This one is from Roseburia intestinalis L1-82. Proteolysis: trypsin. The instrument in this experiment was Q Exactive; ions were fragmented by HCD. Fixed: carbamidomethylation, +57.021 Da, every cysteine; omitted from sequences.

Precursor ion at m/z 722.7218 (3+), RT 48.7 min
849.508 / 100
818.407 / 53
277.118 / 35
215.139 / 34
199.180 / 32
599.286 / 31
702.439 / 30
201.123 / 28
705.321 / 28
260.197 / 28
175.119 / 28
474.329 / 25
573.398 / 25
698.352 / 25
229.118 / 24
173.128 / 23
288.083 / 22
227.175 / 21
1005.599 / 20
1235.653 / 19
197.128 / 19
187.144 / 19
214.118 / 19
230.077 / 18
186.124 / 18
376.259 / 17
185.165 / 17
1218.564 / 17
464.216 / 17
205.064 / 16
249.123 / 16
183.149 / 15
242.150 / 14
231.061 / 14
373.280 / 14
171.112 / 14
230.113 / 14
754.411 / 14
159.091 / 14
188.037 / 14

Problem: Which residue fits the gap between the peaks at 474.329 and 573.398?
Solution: For a gap of 99.069, the match is valine (V), with residue mass 99.068.

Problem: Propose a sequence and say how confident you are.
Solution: GM[Oxidation]TGKDVLLDDGVFEVTLIK, probability 99%

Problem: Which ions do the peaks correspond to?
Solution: 260.20 y(2), 373.28 y(3), 187.14 y(3)^2, 474.33 y(4), 573.40 y(5), 702.44 y(6), 849.51 y(7), 1005.60 y(9), 1235.65 y(11), 205.06 b(2), 705.32 b(7), 818.41 b(8), 1218.56 b(12), 754.41 b(8)-64, 173.13 int(VT-28), 186.12 int(GK), 197.13 int(TL-18), 199.18 int(LL-28), 201.12 int(VT), 215.14 int(TL), 227.18 int(LL), 229.12 int(LD), 231.06 int(DD), 249.12 int(FE-28), 277.12 int(FE), 288.08 int(DDG)